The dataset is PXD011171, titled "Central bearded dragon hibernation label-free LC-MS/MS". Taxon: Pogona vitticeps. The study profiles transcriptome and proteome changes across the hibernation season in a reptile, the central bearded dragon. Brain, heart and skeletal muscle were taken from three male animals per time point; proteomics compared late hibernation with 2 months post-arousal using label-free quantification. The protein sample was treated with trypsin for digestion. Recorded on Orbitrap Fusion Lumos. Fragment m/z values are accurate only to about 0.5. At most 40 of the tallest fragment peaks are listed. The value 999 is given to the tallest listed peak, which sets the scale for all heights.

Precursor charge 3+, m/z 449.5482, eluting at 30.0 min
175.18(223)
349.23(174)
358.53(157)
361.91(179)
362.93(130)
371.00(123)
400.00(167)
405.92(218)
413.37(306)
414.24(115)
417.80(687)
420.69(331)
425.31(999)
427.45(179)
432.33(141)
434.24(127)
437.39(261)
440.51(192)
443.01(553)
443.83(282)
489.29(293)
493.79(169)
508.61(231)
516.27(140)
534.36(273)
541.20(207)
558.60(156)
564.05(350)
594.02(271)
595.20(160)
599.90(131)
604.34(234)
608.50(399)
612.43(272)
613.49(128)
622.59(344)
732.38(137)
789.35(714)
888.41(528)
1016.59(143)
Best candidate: MAQKVGGADGC(cam)PR
Posterior probability: 99%
Modified residues: carbamidomethylation on C11
Monoisotopic mass: 1345.6231 Da
Explained intensity: 33%
Bond coverage: 9 of 12
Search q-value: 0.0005
From protein: Cysteine and glycine-rich protein 1 (CSRP1, A0A6J0STL3)
Protein's organism: Pogona vitticeps
Measured neutral mass: 1345.623 Da
Stretches of unproven order: A2-Q3, G7-A8, C11-P12
Marked peaks:
- 175.18: y1
- 405.92: y12³⁺
- 420.69: b9-H2O²⁺
- 432.33: y3
- 489.29: y4
- 508.61: y10²⁺
- 604.34: y5
- 608.50: y12²⁺
- 732.38: y7
- 789.35: y8
- 888.41: y9
- 1016.59: y10